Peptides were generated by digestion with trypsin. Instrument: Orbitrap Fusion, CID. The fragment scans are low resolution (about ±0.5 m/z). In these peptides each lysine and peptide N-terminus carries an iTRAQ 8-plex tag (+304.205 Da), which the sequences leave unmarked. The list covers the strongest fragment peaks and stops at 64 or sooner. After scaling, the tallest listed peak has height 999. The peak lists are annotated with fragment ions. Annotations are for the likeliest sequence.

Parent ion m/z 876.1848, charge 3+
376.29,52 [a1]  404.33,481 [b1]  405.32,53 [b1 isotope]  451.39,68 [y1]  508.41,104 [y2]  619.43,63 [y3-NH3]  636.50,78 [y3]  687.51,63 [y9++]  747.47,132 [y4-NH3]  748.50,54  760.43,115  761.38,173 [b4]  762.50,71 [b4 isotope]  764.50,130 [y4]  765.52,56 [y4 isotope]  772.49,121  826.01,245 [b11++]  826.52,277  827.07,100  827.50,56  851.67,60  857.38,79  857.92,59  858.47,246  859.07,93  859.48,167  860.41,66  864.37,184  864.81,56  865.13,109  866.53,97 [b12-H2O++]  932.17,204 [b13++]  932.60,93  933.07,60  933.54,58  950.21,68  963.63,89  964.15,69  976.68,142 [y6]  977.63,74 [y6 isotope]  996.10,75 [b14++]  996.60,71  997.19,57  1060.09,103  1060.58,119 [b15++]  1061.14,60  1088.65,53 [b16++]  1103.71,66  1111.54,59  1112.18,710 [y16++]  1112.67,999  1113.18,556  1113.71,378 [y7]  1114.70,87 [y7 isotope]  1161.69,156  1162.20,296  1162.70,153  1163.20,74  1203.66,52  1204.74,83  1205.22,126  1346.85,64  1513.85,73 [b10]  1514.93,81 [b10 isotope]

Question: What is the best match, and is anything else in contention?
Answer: VPFILTYDFIHVIQQGK, probability 0.99